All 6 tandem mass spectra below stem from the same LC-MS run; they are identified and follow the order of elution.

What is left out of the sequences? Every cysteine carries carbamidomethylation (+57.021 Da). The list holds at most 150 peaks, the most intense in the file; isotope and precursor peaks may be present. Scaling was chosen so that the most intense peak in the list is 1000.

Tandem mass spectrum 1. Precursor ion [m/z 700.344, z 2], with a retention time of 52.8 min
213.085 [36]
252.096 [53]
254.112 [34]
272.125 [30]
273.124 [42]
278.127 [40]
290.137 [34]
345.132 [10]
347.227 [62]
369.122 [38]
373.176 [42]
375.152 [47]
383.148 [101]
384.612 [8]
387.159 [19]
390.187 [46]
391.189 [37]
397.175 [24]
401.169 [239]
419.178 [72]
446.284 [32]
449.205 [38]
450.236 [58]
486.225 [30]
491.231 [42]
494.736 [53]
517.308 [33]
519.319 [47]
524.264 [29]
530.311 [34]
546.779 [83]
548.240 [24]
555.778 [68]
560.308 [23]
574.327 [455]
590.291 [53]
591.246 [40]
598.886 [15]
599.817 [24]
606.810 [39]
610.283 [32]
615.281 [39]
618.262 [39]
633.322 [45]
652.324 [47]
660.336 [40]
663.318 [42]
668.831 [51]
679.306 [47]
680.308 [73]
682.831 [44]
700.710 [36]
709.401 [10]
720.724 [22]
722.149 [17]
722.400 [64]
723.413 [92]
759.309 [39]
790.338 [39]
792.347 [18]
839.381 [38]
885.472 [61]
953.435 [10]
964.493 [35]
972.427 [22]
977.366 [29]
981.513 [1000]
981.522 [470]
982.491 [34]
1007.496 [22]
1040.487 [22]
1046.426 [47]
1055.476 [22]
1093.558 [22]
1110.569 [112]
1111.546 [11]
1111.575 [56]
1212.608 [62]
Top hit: TSTEPYFGATIGR
Confidence: 0.99
Bonds covered: 6 of 12; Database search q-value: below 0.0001; Neutral mass: 1398.673 Da; Order not fixed by the main ion series: T1-T3, P5-Y6, A9-T10, I11-R13
Labelled peaks: 517.31: y5 | 574.33: y6 | 981.51: y9 | 1110.57: y10 | 555.78: y10(2+) | 290.14: b3 | 419.18: b4 | 679.31: b6 | 1055.48: b10 | 964.49: y9-NH3 | 546.78: y10-H2O(2+) | 272.13: b3-H2O | 401.17: b4-H2O | 1111.58: y10 M+1

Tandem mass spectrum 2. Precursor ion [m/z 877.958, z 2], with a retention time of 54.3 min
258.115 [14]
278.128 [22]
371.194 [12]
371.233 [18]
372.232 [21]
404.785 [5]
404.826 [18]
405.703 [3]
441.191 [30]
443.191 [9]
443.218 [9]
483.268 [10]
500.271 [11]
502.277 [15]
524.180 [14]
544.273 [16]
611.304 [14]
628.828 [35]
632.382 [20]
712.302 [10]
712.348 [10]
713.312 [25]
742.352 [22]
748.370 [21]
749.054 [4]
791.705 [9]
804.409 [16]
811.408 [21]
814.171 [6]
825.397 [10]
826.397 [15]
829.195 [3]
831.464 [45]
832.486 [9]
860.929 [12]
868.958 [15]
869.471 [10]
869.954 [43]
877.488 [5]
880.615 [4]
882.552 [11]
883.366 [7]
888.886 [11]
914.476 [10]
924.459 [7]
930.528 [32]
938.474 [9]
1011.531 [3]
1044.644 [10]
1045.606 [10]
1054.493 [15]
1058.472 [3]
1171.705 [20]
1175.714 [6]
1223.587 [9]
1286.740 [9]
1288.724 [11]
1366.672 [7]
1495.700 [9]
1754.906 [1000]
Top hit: (-17.03)-QGHYDKIVSNIQEIK
Confidence: 0.90
Bonds covered: 7 of 14; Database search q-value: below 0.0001; Neutral mass: 1753.901 Da; Order not fixed by the main ion series: Q1-Y4, S9-Q12, I14-K15
Labelled peaks: 831.46: y7 | 930.53: y8 | 1171.71: y10 | 1286.74: y11 | 712.30: b6 | 825.40: b7 | 924.46: b8 | 1366.67: b12 | 1495.70: b13 | 748.37: b13(2+) | 371.23: y3-H2O | 500.27: y4-NH3 | 611.30: b11-NH3(2+) | 278.13: a3 | 868.96: p-H2O(2+) | 1754.91: p

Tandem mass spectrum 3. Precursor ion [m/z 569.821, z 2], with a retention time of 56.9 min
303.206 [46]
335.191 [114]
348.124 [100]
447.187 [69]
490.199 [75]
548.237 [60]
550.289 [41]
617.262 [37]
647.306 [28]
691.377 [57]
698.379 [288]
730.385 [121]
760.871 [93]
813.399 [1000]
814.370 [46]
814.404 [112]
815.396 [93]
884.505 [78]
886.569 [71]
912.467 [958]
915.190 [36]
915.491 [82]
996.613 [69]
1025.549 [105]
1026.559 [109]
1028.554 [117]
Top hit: LLVDSYISTK
Confidence: 0.99
Bonds covered: 6 of 9; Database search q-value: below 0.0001; Neutral mass: 1137.627 Da; Order not fixed by the main ion series: S5-Y6, S8-K10
Labelled peaks: 335.19: y3 | 698.38: y6 | 813.40: y7 | 912.47: y8 | 1025.55: y9 | 691.38: b6 | 814.40: y7 M+1 | 1026.56: y9 M+1

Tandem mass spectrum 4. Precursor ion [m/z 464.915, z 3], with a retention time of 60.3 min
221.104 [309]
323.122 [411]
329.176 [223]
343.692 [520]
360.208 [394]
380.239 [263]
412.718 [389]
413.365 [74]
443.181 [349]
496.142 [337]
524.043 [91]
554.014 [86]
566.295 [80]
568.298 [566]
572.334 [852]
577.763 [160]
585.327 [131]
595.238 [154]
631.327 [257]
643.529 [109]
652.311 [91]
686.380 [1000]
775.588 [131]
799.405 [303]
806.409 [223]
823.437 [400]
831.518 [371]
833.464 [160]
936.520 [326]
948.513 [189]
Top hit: LEDVLHNFHLR
Confidence: 0.90
Bonds covered: 4 of 10; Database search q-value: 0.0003; Neutral mass: 1391.723 Da; Order not fixed by the main ion series: L1-V4, F8-R11
Labelled peaks: 572.33: y4 | 686.38: y5 | 343.69: y5(2+) | 823.44: y6 | 936.52: y7 | 806.41: y6-NH3 | 631.33: y10-H2O(2+)

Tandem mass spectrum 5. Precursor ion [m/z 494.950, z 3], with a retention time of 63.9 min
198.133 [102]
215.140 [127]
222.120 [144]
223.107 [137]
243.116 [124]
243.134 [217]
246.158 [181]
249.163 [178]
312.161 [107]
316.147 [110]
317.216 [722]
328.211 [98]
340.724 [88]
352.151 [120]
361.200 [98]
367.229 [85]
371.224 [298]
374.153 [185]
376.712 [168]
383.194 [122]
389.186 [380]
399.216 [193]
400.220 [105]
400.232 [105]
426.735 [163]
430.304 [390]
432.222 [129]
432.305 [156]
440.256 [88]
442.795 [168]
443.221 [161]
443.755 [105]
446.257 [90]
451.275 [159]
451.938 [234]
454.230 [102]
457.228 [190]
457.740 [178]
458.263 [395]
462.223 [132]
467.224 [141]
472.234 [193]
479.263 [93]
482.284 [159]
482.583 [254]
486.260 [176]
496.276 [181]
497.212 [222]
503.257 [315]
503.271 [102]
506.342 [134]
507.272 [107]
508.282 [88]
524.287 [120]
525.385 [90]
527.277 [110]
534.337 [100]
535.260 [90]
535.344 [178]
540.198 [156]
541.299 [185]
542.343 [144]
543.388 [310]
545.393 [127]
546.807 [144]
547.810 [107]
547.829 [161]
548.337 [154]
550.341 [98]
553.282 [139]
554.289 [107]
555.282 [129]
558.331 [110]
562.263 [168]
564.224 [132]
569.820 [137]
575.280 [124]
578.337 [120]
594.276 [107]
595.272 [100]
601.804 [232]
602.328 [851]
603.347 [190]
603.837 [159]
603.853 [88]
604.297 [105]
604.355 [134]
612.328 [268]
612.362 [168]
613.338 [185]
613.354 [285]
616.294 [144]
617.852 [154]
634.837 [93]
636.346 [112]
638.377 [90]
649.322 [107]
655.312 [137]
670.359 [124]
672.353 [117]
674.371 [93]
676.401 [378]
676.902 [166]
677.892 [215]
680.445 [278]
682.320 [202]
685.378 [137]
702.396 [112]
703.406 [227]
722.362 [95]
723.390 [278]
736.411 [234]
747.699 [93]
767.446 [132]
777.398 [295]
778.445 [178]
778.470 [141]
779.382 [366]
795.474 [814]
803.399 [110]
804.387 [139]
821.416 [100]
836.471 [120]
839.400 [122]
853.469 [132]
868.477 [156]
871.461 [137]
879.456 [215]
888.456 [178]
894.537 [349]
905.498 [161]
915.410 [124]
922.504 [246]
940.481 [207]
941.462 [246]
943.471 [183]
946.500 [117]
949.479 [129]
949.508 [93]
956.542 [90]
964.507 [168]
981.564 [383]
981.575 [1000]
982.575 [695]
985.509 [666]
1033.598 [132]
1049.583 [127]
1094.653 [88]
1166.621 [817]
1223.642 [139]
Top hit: MKELSVDHLLGIK
Confidence: 0.99
Bonds covered: 11 of 12; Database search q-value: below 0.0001; Neutral mass: 1481.828 Da; Order not fixed by the main ion series: I12-K13
Labelled peaks: 317.22: y3 | 430.30: y4 | 543.39: y5 | 680.45: y6 | 340.72: y6(2+) | 795.47: y7 | 894.54: y8 | 981.58: y9 | 1094.65: y10 | 547.83: y10(2+) | 612.36: y11(2+) | 676.40: y12(2+) | 389.19: b3 | 803.40: b7 | 527.28: b9(2+) | 1166.62: b10 | 1223.64: b11 | 612.33: b11(2+) | 778.45: y7-NH3 | 482.28: y9-H2O(2+) | 603.35: y11-H2O(2+) | 603.84: y11-NH3(2+) | 243.12: b2-NH3 | 670.36: b6-H2O | 462.22: b8-NH3(2+) | 458.26: int. KELS | 479.26: int. DHLL | 603.85: y11-H2O(2+) M+1 | 676.90: y12(2+) M+1 | 982.58: y9 M+1

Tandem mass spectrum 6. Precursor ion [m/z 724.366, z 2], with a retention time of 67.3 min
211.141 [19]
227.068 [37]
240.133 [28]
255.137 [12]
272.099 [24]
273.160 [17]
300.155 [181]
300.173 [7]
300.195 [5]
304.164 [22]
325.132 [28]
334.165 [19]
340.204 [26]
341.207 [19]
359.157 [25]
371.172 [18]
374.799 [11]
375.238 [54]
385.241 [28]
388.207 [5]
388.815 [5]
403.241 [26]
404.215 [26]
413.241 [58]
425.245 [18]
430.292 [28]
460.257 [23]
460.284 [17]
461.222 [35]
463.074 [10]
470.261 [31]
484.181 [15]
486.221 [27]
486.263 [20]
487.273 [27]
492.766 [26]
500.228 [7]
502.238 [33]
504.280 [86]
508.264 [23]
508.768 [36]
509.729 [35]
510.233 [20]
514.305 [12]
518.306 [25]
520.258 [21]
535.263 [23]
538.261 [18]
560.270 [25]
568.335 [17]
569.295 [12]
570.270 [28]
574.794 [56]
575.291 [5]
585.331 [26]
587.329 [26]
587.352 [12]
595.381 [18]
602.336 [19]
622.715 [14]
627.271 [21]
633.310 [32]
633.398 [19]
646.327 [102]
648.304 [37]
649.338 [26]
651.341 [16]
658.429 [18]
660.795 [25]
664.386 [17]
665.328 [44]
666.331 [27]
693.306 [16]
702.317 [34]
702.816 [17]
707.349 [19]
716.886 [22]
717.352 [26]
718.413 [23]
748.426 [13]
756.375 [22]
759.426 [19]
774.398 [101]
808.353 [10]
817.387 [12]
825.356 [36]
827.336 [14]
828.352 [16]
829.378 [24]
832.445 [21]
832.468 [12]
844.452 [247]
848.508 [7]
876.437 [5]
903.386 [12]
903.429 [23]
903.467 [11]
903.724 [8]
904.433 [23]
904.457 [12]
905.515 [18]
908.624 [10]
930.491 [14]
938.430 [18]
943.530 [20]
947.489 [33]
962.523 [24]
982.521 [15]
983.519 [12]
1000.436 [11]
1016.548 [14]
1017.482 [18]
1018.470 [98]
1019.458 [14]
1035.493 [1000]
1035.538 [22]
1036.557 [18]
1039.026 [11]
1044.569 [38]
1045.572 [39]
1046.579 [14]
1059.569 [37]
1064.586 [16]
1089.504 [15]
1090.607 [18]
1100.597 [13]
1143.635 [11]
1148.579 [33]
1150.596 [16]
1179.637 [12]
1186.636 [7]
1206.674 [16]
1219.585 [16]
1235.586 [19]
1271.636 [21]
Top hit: GEIIPLCFKQEN
Confidence: 0.99
Bonds covered: 6 of 11; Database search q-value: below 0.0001; Neutral mass: 1446.717 Da; Order not fixed by the main ion series: G1-I3, F8-Q10, E11-N12
Labelled peaks: 665.33: y5 | 825.36: y6 | 938.43: y7 | 1035.49: y8 | 1148.58: y9 | 574.79: y9(2+) | 300.16: b3 | 413.24: b4 | 1186.64: b10 | 648.30: y5-NH3 | 1017.48: y8-H2O | 1018.47: y8-NH3 | 649.34: b11-H2O(2+) | 371.17: int. PLC | 774.40: int. PLCFKQ | 575.29: y9(2+) M+1 | 666.33: y5 M+1

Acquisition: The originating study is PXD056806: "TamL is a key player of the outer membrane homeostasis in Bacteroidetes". The sample originates from Flavobacterium johnsoniae. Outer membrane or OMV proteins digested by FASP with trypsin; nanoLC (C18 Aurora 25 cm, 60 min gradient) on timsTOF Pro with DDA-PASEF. Sample details: medium: CYE medium. Protease: trypsin. What were the spectra measured on? timsTOF Pro.